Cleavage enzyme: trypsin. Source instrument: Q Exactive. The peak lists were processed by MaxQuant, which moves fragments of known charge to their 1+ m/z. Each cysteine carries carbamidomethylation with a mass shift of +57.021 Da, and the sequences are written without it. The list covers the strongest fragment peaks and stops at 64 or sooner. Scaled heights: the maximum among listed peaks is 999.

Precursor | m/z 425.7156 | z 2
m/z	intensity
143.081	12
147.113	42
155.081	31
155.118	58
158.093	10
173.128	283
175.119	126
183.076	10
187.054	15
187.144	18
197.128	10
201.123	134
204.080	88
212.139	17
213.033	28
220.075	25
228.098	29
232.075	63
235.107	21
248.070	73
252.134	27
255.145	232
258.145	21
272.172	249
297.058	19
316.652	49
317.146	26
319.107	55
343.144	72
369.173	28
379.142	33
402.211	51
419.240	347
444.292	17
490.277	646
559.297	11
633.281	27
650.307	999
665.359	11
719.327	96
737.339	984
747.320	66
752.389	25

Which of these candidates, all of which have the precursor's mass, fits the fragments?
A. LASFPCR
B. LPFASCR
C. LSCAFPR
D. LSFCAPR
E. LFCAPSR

Candidate C, LSCAFPR. The matched b and y ions number 3 for A, 3 for B, 8 for C, 6 for D and 3 for E.

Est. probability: 0.99
Peak labels: 650.31 is y5+, 737.34 is y6+, 490.28 is y4+, 419.24 is y3+, 173.13 is a2+, 272.17 is y2+, 255.15 is y2-NH3+, 201.12 is b2+, 175.12 is y1+, 719.33 is y6-H2O+, 204.08 is int CA-CO, 248.07 is int SC, 343.14 is b3-H2O+, 232.08 is int CA, 319.11 is int SCA, 402.21 is y3-NH3+, 379.14 is int CAF, 369.17 is y6++, 633.28 is y5-NH3+, 317.15 is y5-NH3++, 220.08 is int SC-CO, 158.09 is y1-NH3+